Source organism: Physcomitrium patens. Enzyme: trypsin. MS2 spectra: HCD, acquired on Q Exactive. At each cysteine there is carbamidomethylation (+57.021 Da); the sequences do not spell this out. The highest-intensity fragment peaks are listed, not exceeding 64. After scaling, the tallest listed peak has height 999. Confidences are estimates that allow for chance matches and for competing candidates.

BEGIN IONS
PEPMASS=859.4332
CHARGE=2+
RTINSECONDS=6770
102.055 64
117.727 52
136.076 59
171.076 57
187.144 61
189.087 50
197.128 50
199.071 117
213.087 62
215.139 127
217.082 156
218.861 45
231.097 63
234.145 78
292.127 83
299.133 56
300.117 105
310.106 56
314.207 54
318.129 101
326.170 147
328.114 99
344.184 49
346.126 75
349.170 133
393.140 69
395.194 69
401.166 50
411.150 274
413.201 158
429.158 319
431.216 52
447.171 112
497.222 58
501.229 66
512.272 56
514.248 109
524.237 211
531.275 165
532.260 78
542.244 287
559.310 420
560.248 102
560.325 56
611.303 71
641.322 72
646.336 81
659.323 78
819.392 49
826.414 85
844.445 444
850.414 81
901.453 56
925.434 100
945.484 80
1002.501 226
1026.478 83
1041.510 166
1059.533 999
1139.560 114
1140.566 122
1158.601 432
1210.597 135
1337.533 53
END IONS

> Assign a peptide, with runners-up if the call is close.
ESETLVGGTPTSPIDSK
ID confidence: 0.99

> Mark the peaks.
102.055: a1
187.144: int TL-CO
189.087: a2
197.128: int TL-H2O
199.071: b2-H2O
213.087: int ET-H2O
215.139: int TL
217.082: b2
231.097: int ET
234.145: y2
314.207: int TLV
318.129: a3
326.170: int PID
328.114: b3-H2O
346.126: b3
349.170: y3
413.201: int SPID
429.158: b4-H2O
431.216: int SETL
447.171: b4
532.260: a5
542.244: b5-H2O
559.310: y5
560.248: b5
611.303: int PTSPID
641.322: b6-H2O
646.336: y6
659.323: b6
844.445: y8
850.414: prec-H2O²⁺
945.484: y9
1002.501: y10
1041.510: y11-H2O
1059.533: y11
1158.601: y12

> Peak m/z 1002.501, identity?
That peak, m/z 1002.501, is y10: the last 10 residues (GTPTSPIDSK), charge 1+.

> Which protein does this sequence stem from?
LHC-related protein (LOC112291867, A9SHE3), residues 155 to 171.

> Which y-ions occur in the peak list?
y2, y3, y5, y6, y8, y9, y10, y11 and y12.

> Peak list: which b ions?
b2, b3, b4, b5 and b6.